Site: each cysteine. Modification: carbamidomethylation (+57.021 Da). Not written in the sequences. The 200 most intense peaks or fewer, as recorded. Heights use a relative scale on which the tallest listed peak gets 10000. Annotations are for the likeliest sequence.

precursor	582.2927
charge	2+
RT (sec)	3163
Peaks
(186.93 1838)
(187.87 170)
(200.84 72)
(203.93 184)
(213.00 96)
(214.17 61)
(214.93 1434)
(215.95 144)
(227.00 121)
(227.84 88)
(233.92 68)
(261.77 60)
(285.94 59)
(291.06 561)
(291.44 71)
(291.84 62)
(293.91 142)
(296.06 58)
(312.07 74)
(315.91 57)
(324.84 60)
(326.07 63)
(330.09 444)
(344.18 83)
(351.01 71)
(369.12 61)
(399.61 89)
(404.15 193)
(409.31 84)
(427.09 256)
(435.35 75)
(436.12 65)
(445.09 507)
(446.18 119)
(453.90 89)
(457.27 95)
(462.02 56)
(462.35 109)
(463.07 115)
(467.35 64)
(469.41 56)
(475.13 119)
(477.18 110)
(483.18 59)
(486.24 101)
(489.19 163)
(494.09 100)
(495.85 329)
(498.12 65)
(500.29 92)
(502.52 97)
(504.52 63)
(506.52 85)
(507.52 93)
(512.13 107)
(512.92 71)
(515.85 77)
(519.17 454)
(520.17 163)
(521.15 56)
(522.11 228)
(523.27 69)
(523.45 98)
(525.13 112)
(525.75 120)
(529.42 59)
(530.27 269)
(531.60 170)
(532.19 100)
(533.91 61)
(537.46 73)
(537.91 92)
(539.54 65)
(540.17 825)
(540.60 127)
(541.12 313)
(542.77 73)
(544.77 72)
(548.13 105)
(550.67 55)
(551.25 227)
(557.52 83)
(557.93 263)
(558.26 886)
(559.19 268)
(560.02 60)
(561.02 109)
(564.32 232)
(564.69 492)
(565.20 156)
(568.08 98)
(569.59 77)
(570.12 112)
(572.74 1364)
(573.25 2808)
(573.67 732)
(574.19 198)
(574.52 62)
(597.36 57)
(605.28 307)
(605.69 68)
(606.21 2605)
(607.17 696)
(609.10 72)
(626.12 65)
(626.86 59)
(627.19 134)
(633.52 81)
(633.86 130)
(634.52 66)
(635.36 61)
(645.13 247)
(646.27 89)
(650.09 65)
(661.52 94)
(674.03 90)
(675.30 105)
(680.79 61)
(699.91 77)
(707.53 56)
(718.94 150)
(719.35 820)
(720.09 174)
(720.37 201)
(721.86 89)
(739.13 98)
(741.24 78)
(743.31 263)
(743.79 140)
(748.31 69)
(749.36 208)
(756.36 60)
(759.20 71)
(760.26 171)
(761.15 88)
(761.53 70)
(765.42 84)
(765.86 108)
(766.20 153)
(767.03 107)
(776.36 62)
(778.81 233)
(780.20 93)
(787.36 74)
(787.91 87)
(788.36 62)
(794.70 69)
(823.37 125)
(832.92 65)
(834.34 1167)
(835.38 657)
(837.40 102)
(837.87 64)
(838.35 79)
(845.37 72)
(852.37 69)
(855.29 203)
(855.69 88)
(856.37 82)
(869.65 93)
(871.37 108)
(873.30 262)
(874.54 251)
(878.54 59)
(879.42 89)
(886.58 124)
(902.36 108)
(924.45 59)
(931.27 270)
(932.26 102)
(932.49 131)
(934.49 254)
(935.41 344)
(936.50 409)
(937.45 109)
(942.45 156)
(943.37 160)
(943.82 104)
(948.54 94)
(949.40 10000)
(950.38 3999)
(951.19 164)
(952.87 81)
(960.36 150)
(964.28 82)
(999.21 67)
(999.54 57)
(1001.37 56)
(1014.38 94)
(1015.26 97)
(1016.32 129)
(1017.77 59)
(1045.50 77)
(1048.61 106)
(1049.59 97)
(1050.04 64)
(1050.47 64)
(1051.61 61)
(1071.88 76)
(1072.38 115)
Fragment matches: 291.06 -> y(3)+ +SGK; 519.17 -> y(5)+ +DL; 606.21 -> y(6)+ +S; 719.35 -> y(7)+ +L; 834.34 -> y(8)+ +D; 949.40 -> y(9)+ +D; 214.93 -> b(2)+ +TL; 330.09 -> b(3)+ +D; 445.09 -> b(4)+ +D; 558.26 -> b(5)+ +L; 645.13 -> b(6)+ +S; 873.30 -> b(8)+ +DL; 931.27 -> y(9)-H2O+; 427.09 -> b(4)-H2O+; 540.17 -> b(5)-H2O+; 855.29 -> b(8)-H2O+; 530.27 -> a(5)+; 186.93 -> y(2)-NH3+ or a(2)+; 573.25 -> p-H2O++; 446.18 -> b(4)+ isotope; 520.17 -> y(5)+ isotope; 559.19 -> b(5)+ isotope; 607.17 -> y(6)+ isotope; 646.27 -> b(6)+ isotope; 835.38 -> y(8)+ isotope; 932.26 -> y(9)-H2O+ isotope; 950.38 -> y(9)+ isotope
Sequence: TLDDLSDLSGK (prob. 50%); TIDDLSDLSGK (prob. 50%)
These differ only by I and L, which have the same mass.

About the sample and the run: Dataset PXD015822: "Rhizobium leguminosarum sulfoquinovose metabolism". Material from Rhizobium cf. leguminosarum was analysed. Recorded for this sample: material: whole cell lysate; treatment: sulfoquinovose. Protein digestion was performed with trypsin. The spectra come from LTQ Orbitrap Elite, and fragmentation was by CID. Fragment masses are of low resolution, good to about 0.5 m/z.